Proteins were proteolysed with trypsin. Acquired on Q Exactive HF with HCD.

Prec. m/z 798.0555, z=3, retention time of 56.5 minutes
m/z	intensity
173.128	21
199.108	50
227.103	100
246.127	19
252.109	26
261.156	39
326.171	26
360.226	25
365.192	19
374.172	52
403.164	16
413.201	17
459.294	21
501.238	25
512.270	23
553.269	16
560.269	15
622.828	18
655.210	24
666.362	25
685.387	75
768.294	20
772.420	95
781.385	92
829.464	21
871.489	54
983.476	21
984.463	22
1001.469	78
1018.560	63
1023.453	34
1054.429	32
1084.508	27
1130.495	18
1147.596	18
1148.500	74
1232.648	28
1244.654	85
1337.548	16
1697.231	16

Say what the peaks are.
261.156,y2 +NK
360.226,y3 +V
459.294,y4 +V
685.387,y6 +PE
772.420,y7 +S
871.489,y8 +V
1018.560,y9 +F
1147.596,y10 +E
1244.654,y11 +P
622.828,y11(2+)
252.109,b2 +HN
365.192,b3 +L
553.269,b5 +ST
666.362,b6 +L
781.385,b7 +D
1001.469,b9 +YG
501.238,b9(2+)
1148.500,b10 +M(ox)
1084.508,b10-64
1130.495,b10-18
199.108,internal-PE-28
227.103,internal-PE
326.171,internal-PEV
374.172,internal-PEF
413.201,internal-VSPE
560.269,internal-PEFVS

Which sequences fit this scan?
HNLSTLDYGM(ox)PEFVSPEVVNK - very strong

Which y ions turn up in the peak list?
y2, y3, y4, y6, y7, y8, y9, y10 and y11.

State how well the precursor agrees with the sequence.
With a calculated m/z of 798.0545, the error comes to +1.3 ppm.